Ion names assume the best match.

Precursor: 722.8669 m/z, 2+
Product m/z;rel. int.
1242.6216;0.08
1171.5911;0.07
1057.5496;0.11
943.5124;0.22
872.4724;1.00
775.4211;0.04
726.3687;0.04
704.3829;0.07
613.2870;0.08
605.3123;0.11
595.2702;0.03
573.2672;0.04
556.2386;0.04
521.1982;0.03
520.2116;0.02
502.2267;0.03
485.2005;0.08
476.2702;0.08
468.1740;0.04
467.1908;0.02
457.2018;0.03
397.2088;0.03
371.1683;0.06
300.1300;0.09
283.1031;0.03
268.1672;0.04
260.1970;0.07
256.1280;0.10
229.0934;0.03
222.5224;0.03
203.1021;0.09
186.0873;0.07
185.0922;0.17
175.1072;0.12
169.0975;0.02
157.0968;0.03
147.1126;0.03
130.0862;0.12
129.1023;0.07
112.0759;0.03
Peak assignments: 147.1126 is y1+; 260.1970 is y2+; 476.2702 is y4+; 605.3123 is y5+; 704.3829 is y6+; 775.4211 is y7+; 872.4724 is y8+; 943.5124 is y9+; 1057.5496 is y10+; 1171.5911 is y11+; 1242.6216 is y12+; 203.1021 is b2+; 502.2267 is b5+; 573.2672 is b6+; 129.1023 is y1-H2O+; 130.0862 is y1-NH3+; 185.0922 is b2-H2O+; 256.1280 is b3-H2O+; 485.2005 is b5-NH3+; 556.2386 is b6-NH3+; 175.1072 is a2+; 169.0975 is int. AP; 186.0873 is int. AN; 229.0934 is int. NN; 268.1672 is int. PAV; 300.1300 is int. ANN; 371.1683 is int. ANNA; 397.2088 is int. PAVE
Putative peptide: TTANNAPAVESELK, probability 0.99
Theoretical neutral mass: 1443.7205 Da
Protein: Uncharacterized protein (BJF96_g1125, A0A2J8F6R5)
Protein positions: 295-308
Taxon: Verticillium dahliae

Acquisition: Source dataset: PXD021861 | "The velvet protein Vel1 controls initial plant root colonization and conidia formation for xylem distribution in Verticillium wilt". The specimen is from Verticillium dahliae JR2. The study characterises the four velvet proteins of the plant-pathogenic fungus Verticillium dahliae (Vel1, Vel2, Vel3, Vos1) in development, secondary metabolism and tomato infection. For the proteomics part, GFP-tagged velvet proteins were affinity-purified from vegetative mycelium with GFP-Trap beads and compared with free GFP and wild-type controls to find interaction partners. Digestion enzyme: trypsin. Recorded on Q Exactive HF. Where isotope peaks gave a fragment's charge, it was converted to its singly charged m/z.